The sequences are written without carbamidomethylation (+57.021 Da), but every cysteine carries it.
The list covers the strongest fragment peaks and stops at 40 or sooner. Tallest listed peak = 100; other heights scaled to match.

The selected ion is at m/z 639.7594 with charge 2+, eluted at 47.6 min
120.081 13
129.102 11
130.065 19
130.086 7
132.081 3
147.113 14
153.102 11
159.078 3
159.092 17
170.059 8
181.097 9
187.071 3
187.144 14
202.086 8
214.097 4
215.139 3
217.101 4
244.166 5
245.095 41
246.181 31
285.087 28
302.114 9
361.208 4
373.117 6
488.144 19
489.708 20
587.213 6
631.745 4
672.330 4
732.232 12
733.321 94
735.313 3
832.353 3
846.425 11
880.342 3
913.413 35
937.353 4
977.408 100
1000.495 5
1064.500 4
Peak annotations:
ion	m/z
y(1)	147.113
y(2)	246.181
y(3)	361.208
y(6)	733.321
y(8)	977.408
b(2)	302.114
y(1)-H2O	129.102
y(1)-NH3	130.086
y(8)-CH4SO	913.413
PM[+15.9949]-CO internal	217.101
PM[+15.9949] internal	245.095
PCD internal	373.117
PCDD internal	488.144
PCDDV internal	587.213
PM[+15.9949]PCDD internal	732.232
immonium W	159.092
Likeliest peptide: WDPM[+15.9949]PCDDVK
Confidence: firm, 99%
Modified residues: oxidation on M4
Chemical formula: C54H79N13O19S2
Monoisotopic mass: 1277.5057 Da
Precursor error: -1.1 ppm
Species: Drosophila melanogaster
Measured neutral mass: 1277.504 Da

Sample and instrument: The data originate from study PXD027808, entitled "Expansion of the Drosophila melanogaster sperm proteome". Sampled organism(s): Drosophila melanogaster. Recorded for this sample: strain: w1118; material: sperm from seminal vesicles; time: 7 days old; medium: cornmeal medium. The proteins underwent trypsin digestion. The mass spectrometer was Q Exactive.